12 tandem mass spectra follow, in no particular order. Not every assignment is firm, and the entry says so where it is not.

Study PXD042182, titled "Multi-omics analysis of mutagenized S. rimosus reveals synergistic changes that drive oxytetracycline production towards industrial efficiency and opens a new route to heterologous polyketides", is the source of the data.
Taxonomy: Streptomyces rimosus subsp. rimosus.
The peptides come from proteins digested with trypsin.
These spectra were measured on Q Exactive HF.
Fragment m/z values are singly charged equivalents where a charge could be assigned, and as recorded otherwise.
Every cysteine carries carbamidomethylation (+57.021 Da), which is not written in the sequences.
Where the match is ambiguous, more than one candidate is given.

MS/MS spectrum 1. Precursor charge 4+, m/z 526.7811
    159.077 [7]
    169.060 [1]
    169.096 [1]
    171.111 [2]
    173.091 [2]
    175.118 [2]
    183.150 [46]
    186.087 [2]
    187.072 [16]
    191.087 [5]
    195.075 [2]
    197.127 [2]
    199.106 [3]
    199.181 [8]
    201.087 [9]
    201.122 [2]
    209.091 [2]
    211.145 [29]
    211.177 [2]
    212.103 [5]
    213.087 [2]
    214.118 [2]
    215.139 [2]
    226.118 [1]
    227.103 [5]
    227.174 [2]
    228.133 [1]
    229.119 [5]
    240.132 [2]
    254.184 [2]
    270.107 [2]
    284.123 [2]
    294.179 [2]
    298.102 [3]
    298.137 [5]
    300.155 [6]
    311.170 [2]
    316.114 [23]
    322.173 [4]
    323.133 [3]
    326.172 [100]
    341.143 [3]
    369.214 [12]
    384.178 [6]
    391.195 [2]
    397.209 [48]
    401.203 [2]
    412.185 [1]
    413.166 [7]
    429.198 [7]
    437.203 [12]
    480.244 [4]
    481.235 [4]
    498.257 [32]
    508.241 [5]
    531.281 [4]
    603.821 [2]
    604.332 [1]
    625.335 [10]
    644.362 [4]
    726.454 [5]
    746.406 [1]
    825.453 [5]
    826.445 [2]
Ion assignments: y1 = 175.118, b2 = 187.072, b3 = 316.114, b4 = 429.198, y8-18^2 = 531.281, b2-18 = 169.060, b3-18 = 298.102, a2 = 159.077, a4 = 401.203
Ranking:
- ADELARLQQQFPQTRFR (55%)

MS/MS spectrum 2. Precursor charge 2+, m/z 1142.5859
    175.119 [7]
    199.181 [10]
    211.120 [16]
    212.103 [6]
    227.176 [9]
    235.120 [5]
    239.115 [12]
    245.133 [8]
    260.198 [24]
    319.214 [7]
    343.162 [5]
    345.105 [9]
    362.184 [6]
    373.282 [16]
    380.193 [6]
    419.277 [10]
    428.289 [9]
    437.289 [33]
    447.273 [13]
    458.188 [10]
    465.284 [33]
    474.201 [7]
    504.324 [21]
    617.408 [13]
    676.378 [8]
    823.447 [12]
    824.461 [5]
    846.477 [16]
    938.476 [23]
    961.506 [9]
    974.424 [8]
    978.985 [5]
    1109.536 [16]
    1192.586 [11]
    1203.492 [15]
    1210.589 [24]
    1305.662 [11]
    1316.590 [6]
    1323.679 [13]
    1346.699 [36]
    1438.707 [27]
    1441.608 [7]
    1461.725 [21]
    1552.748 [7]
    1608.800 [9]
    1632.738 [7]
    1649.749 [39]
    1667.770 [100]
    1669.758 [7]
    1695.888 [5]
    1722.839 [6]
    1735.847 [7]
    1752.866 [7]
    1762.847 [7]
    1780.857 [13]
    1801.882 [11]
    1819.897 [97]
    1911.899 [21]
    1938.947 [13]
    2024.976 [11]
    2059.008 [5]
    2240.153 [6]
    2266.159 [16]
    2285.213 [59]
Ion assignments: nothing assigned
Ranking: none found

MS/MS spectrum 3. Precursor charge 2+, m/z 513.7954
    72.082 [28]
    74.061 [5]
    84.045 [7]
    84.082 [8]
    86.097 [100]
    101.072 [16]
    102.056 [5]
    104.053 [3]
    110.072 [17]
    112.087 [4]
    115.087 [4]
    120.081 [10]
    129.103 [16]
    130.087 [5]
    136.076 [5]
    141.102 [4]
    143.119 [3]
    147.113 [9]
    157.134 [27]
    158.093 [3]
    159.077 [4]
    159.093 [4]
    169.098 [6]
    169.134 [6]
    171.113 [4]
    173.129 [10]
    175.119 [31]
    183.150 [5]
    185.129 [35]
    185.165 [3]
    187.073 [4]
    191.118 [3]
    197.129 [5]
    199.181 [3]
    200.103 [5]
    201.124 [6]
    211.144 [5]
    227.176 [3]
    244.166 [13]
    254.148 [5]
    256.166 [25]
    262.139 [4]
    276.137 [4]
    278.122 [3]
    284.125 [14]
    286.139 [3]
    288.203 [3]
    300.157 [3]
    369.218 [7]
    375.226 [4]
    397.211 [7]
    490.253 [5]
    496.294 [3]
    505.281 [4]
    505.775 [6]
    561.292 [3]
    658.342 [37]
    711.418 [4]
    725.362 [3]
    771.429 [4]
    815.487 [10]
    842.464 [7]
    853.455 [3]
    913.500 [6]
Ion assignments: nothing assigned
Ranking: unassigned

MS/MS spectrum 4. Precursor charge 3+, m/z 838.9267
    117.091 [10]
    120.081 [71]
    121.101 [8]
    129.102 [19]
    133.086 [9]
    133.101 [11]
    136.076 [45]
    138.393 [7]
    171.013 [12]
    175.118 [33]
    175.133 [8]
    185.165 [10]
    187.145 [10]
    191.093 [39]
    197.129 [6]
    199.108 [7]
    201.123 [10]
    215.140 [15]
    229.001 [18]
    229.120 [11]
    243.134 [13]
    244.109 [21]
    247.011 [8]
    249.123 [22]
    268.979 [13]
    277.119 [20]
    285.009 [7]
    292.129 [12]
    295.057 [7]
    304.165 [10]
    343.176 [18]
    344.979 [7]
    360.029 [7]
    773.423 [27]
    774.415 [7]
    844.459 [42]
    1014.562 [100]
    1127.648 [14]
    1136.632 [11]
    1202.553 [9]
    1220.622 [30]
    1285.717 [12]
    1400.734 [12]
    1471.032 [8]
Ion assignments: nothing assigned
Ranking: not identified

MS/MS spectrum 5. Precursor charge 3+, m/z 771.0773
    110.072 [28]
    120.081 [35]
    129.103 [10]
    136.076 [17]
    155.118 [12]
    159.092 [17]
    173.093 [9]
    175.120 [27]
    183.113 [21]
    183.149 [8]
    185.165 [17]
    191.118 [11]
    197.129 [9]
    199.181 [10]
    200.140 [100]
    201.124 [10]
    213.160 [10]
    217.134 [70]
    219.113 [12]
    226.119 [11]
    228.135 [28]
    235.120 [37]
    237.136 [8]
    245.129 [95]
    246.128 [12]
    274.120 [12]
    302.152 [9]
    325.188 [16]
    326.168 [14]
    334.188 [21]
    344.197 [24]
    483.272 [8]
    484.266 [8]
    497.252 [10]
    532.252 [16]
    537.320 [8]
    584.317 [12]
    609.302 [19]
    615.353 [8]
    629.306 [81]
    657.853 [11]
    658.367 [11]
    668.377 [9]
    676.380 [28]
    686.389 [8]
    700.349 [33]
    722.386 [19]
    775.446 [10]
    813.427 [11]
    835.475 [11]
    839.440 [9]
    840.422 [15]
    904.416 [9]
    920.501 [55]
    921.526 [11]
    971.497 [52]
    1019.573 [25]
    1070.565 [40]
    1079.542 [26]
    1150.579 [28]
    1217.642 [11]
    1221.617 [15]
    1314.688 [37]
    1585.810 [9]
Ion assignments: nothing assigned
Ranking: unassigned

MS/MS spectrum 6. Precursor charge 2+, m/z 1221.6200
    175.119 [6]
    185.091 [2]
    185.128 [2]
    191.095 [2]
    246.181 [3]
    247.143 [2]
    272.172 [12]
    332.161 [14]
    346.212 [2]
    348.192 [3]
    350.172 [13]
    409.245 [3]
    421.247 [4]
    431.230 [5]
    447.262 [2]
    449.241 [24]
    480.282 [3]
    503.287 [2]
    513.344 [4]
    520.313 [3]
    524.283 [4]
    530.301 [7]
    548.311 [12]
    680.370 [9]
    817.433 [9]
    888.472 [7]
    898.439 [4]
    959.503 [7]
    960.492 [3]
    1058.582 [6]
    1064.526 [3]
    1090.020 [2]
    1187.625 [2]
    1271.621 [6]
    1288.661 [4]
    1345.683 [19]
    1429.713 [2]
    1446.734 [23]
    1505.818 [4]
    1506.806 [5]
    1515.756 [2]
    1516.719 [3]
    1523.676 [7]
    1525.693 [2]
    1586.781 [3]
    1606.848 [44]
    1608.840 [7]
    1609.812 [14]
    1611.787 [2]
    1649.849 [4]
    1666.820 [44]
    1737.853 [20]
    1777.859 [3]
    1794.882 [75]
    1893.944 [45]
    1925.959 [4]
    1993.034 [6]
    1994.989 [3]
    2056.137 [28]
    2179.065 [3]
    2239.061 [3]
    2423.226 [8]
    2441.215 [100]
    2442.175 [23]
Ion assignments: nothing assigned
Ranking: no confident match

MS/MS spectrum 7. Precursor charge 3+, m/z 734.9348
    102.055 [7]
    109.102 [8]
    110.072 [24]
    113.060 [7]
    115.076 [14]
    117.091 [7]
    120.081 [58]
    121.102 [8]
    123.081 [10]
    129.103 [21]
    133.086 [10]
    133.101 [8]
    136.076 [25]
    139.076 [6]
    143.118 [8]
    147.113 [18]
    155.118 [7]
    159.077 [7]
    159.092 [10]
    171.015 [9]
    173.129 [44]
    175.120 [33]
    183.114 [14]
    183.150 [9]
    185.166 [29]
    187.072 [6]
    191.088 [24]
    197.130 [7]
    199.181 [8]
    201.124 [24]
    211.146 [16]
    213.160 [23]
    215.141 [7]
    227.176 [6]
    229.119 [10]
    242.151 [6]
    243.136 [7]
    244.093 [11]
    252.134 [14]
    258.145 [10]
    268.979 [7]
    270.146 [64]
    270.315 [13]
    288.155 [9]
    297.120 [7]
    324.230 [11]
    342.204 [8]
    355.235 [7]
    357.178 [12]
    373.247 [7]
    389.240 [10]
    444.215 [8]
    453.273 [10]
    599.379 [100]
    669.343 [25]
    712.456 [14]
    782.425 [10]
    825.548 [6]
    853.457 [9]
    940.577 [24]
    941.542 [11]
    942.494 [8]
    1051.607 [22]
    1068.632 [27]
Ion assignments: nothing assigned
Ranking: unknown

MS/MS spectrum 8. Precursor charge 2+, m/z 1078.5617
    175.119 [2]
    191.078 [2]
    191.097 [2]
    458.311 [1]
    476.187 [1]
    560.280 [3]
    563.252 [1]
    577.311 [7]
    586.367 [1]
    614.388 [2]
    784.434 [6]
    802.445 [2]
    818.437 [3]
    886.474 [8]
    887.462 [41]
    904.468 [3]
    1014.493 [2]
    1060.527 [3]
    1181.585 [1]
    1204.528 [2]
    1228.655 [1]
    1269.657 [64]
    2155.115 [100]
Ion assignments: nothing assigned
Ranking: no reliable match

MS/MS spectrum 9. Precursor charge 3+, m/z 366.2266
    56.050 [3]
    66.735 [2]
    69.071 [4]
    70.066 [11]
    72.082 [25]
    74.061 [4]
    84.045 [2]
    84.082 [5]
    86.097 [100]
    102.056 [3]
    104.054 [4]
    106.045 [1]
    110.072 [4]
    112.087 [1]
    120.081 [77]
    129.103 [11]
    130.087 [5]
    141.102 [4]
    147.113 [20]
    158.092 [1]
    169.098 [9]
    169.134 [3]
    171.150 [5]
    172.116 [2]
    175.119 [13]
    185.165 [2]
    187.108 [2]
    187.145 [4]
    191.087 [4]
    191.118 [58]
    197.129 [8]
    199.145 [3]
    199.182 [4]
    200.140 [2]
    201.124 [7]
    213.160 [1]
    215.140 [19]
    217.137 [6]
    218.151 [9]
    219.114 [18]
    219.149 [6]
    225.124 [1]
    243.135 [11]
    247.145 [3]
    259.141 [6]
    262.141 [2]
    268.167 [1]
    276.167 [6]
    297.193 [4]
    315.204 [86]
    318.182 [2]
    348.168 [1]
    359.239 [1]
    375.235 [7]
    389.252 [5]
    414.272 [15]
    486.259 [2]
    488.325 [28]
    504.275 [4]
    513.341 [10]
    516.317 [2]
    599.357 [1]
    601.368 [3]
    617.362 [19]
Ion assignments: nothing assigned
Ranking: none found

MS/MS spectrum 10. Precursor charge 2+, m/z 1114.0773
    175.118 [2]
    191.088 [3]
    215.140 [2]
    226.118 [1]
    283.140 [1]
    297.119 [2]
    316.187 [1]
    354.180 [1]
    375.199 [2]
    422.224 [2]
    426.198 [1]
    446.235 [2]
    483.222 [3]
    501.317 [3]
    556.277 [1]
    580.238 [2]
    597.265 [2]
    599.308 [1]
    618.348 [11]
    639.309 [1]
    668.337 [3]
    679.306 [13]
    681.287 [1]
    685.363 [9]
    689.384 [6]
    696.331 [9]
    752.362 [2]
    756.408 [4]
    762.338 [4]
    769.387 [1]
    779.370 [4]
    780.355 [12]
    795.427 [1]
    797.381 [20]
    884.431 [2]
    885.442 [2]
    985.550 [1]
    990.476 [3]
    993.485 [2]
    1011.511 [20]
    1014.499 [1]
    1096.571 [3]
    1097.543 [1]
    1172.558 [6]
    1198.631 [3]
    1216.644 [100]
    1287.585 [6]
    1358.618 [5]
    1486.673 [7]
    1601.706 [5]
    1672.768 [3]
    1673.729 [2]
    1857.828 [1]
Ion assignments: nothing assigned
Ranking: unassigned

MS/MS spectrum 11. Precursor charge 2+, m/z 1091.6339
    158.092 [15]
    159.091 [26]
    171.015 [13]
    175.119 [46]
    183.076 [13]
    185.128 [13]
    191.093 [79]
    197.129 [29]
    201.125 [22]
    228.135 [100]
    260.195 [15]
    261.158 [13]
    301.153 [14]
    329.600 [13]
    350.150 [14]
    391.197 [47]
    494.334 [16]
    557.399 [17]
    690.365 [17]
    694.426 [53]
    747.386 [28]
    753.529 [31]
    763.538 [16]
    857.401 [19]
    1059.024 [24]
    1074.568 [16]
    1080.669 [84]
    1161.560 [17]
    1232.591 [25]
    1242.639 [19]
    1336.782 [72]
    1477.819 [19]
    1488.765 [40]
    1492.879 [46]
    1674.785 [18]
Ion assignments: nothing assigned
Ranking: no reliable match

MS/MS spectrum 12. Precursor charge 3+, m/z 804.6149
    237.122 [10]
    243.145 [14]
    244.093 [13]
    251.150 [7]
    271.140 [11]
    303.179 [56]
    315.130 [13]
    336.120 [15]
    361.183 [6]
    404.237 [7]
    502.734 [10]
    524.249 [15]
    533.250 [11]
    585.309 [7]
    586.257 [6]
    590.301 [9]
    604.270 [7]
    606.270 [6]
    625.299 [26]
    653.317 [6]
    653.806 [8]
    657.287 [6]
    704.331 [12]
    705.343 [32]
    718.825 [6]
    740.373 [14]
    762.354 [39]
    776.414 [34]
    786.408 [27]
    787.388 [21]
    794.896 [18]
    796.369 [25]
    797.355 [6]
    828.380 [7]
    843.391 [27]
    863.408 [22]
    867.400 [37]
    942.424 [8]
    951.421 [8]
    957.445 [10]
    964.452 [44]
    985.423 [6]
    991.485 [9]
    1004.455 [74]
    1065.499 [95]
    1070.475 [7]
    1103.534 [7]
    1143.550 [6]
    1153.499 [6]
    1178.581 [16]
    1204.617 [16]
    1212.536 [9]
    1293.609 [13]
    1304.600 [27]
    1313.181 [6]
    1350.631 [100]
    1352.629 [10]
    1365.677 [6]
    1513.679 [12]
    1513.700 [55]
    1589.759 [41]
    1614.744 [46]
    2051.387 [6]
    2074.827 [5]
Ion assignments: nothing assigned
Ranking: no confident match